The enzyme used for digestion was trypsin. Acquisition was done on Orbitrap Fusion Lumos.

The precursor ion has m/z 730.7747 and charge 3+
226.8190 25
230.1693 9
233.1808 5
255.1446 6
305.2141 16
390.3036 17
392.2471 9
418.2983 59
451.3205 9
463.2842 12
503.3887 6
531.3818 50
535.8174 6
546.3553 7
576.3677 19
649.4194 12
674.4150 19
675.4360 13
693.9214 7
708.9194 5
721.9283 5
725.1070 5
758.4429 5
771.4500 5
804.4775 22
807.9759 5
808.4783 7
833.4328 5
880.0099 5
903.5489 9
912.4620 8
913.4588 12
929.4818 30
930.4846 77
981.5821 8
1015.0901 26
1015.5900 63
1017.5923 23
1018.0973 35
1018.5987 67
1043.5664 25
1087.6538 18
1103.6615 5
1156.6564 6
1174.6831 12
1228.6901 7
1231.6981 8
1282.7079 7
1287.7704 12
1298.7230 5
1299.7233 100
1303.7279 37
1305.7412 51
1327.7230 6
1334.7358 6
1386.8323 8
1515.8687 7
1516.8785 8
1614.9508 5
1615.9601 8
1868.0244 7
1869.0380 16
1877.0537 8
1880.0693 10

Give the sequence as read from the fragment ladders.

The precursor has m/z 730.7747 and charge 3+, which gives a neutral mass of 2189.302 Da.

Series: y; read from: C-terminus; start: water plus a proton (19.018):
y1 451.3205: +432.3027 = K(+304.21)
y3 649.4194: +198.0989 = a mass that would fit P + T
y(n) 1087.6538: +438.2344 = a gap, not read here
y(n) 1174.6831: +87.0293 = S
y(n) 1287.7704: +113.0873 = L/I
y(n) 1386.8323: +99.0619 = V
y(n) 1515.8687: +129.0364 = E
y(n) 1614.9508: +99.0821 = V
Difference between MH+ and the last y ion: 575.36 = a gap, not read here

The b series goes from the N-terminus, and its starting value is a proton (1.007):
b1 392.2471: +391.2398 = S with the terminal +304.21
b2 463.2842: +71.0371 = A
b3 576.3677: +113.0835 = L/I
b4 675.4360: +99.0683 = V
b5 804.4775: +129.0415 = E
b6 903.5489: +99.0714 = V
b8 1103.6615: +200.1126 = a mass that would fit L/I + S, or T + V

Reading, N- to C-terminus: (tmtpro)-SALVEVLS[438.2344][198.0989]K(tmtpro) (unresolved stretches are given as masses). Any L could be I.

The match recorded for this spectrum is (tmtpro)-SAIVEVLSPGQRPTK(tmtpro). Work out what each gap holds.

438.2344 = PGQR (calculated 438.234)
198.0989 = PT (calculated 198.100)
The peptide's calculated mass is 2189.303 Da.

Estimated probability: 99%
Ion assignments: intact tag = 305.2141, b1 = 392.2471, y1 = 451.3205, b2 = 463.2842, y7-NH3²⁺ = 535.8174, b3 = 576.3677, y3 = 649.4194, b4 = 675.4360, y10²⁺ = 693.9214, y11²⁺ = 758.4429, b12²⁺ = 771.4500, b5 = 804.4775, y12²⁺ = 807.9759, y12²⁺ M+1 = 808.4783, b6 = 903.5489, y7 = 1087.6538, b8 = 1103.6615, y8 = 1174.6831, y9 = 1287.7704, y10 = 1386.8323, y11 = 1515.8687, y11 M+1 = 1516.8785, y12 = 1614.9508, y12 M+1 = 1615.9601